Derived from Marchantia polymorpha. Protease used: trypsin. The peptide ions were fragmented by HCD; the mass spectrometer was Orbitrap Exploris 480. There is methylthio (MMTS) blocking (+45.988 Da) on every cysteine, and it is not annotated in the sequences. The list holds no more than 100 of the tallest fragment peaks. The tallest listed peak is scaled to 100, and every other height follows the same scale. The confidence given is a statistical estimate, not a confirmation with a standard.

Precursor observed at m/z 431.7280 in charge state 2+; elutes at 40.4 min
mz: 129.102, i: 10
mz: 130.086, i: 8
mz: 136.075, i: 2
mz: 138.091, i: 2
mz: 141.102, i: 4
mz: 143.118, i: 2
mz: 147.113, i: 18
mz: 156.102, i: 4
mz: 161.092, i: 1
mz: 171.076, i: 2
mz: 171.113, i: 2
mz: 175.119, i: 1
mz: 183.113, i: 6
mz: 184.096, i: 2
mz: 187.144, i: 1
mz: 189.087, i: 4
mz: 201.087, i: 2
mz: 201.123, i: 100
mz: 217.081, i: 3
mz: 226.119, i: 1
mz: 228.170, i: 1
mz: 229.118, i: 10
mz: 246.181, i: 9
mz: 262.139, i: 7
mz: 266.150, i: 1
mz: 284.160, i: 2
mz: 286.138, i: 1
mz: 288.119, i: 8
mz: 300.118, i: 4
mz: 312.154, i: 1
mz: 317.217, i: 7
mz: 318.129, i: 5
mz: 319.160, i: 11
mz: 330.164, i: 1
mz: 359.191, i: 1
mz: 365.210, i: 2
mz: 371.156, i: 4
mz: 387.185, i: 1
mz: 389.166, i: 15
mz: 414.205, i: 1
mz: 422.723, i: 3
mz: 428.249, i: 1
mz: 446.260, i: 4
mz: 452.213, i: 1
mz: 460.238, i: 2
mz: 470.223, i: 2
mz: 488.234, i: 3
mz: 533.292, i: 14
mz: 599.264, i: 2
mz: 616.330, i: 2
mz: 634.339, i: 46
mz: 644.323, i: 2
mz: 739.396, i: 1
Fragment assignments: 147.113 (y1+) | 246.181 (y2+) | 317.217 (y3+) | 446.260 (y4+) | 533.292 (y5+) | 634.339 (y6+) | 229.118 (b2+) | 330.164 (b3+) | 129.102 (y1-H2O+) | 130.086 (y1-NH3+) | 228.170 (y2-H2O+) | 428.249 (y4-H2O+) | 616.330 (y6-H2O+) | 365.210 (y7-H2O++) | 312.154 (b3-H2O+) | 599.264 (b6-H2O+) | 201.123 (a2+) | 422.723 (precursor-H2O++) | 143.118 (internal-AV-CO) | 161.092 (internal-TS-CO) | 171.076 (internal-TS-H2O) | 171.113 (internal-AV) | 189.087 (internal-TS) | 201.087 (internal-EA) | 217.081 (internal-SE) | 288.119 (internal-SEA) | 300.118 (internal-TSE-H2O) | 318.129 (internal-TSE) | 387.185 (internal-SEAV) | 389.166 (internal-TSEA)
Suggested sequence: DLTSEAVK (0.99)
Modified residues: none; Molecular formula: C36H63N9O15; Monoisotopic mass: 861.4444 Da; Precursor mass error: -3.4 ppm; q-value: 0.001; Observed mass: 861.441 Da